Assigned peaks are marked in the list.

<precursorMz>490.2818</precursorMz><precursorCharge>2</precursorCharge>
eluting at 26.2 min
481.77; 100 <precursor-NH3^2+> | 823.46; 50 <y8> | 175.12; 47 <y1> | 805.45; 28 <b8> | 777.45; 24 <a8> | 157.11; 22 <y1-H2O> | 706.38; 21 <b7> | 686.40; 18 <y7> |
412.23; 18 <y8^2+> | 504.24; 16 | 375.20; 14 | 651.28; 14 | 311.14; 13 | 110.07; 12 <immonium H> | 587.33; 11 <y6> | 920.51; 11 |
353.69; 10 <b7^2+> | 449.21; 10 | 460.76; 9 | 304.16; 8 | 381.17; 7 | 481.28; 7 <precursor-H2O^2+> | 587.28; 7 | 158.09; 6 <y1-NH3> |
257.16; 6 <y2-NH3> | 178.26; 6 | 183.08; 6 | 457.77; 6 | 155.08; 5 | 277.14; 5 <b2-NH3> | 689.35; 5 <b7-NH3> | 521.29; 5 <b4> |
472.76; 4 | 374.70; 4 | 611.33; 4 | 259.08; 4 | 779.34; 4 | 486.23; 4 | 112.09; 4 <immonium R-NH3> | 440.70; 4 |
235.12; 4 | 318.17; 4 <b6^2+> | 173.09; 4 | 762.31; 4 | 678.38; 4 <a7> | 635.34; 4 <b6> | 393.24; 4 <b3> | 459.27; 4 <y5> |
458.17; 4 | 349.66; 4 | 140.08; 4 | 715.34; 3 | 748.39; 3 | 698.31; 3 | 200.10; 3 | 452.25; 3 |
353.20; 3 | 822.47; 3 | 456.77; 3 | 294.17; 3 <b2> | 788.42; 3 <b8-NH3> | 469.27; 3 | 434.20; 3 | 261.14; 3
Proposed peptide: RHVQGGAVR (near certain)
Formula: C40H70N18O11
Theoretical neutral mass: 978.5471 Da
Error: +1.9 ppm
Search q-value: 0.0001
Precursor neutral mass: 978.549 Da

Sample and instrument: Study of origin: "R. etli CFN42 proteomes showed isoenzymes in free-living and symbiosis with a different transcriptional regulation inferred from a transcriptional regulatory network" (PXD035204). Sample from Rhizobium etli CFN 42. Recorded for this sample: strain: CFN42; material: free-living cells; setting: free-living culture; time: 6 h growth; medium: minimal medium with ammonium chloride and succinate. The proteins underwent trypsin digestion. Spectra were recorded on LTQ using HCD fragmentation.